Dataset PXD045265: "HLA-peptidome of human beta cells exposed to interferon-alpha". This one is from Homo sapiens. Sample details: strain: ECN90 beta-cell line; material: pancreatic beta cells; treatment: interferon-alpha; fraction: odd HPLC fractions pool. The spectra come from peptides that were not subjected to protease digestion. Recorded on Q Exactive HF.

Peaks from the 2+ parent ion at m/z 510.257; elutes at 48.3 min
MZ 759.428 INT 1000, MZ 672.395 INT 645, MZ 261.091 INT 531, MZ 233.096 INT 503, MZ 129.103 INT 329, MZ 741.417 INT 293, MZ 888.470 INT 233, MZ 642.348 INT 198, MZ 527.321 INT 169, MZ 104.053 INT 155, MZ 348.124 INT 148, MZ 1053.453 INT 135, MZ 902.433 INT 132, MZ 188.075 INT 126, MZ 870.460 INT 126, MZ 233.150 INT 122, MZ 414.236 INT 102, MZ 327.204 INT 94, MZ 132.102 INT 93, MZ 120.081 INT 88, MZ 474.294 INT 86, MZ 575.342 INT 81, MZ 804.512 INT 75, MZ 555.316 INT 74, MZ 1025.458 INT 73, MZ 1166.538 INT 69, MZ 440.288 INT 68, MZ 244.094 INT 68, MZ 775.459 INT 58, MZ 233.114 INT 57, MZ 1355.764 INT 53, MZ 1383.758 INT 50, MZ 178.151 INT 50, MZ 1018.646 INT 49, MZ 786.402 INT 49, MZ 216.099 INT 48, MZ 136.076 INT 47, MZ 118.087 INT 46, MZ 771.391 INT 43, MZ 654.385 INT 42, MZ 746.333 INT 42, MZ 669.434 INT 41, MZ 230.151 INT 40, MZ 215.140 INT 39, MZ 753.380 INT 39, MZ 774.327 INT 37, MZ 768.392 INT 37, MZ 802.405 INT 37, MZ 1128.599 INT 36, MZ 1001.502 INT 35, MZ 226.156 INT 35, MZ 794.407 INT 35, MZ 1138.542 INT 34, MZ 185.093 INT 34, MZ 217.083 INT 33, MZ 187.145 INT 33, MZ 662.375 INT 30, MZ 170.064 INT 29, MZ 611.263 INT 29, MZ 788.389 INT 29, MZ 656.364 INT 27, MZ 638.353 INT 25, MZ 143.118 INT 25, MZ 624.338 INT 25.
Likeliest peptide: MESPTKLDV
P(correct): 0.99
PTMs: none
Formula: C43H74N10O16S
Share of listed intensity explained: 63%
Taxon: Homo sapiens
Order taken from the database: K6-L7
Labelled peaks:
MZ 759.428 INT 1000 y7, MZ 672.395 INT 645 y6, MZ 261.091 INT 531 b2, MZ 233.096 INT 503 a2, MZ 129.103 INT 329 ?, MZ 741.417 INT 293 y7-H2O, MZ 888.470 INT 233 y8, MZ 642.348 INT 198 ?, MZ 527.321 INT 169 ?, MZ 104.053 INT 155 imm(M), MZ 348.124 INT 148 b3, MZ 1053.453 INT 135 ?, MZ 902.433 INT 132 b8, MZ 188.075 INT 126 ?, MZ 870.460 INT 126 y8-H2O, MZ 233.150 INT 122 ?, MZ 414.236 INT 102 internal SPTK, MZ 327.204 INT 94 internal PTK, MZ 132.102 INT 93 ?, MZ 120.081 INT 88 ?, MZ 474.294 INT 86 y4, MZ 575.342 INT 81 y5, MZ 804.512 INT 75 ?, MZ 555.316 INT 74 internal PTKLD, MZ 1025.458 INT 73 ?, MZ 1166.538 INT 69 ?, MZ 440.288 INT 68 internal PTKL, MZ 244.094 INT 68 ?, MZ 775.459 INT 58 ?, MZ 233.114 INT 57 y2, MZ 1355.764 INT 53 ?, MZ 1383.758 INT 50 ?, MZ 178.151 INT 50 ?, MZ 1018.646 INT 49 ?, MZ 786.402 INT 49 ?, MZ 216.099 INT 48 ?, MZ 136.076 INT 47 ?, MZ 118.087 INT 46 y1, MZ 771.391 INT 43 ?, MZ 654.385 INT 42 y6-H2O, MZ 746.333 INT 42 ?, MZ 669.434 INT 41 ?, MZ 230.151 INT 40 internal TK, MZ 215.140 INT 39 ?, MZ 753.380 INT 39 ?, MZ 774.327 INT 37 ?, MZ 768.392 INT 37 ?, MZ 802.405 INT 37 ?, MZ 1128.599 INT 36 ?, MZ 1001.502 INT 35 ?, MZ 226.156 INT 35 ?, MZ 794.407 INT 35 ?, MZ 1138.542 INT 34 ?, MZ 185.093 INT 34 internal SP, MZ 217.083 INT 33 internal ES, MZ 187.145 INT 33 ?, MZ 662.375 INT 30 ?, MZ 170.064 INT 29 ?, MZ 611.263 INT 29 ?, MZ 788.389 INT 29 ?, MZ 656.364 INT 27 ?, MZ 638.353 INT 25 ?, MZ 143.118 INT 25 ?, MZ 624.338 INT 25 ?.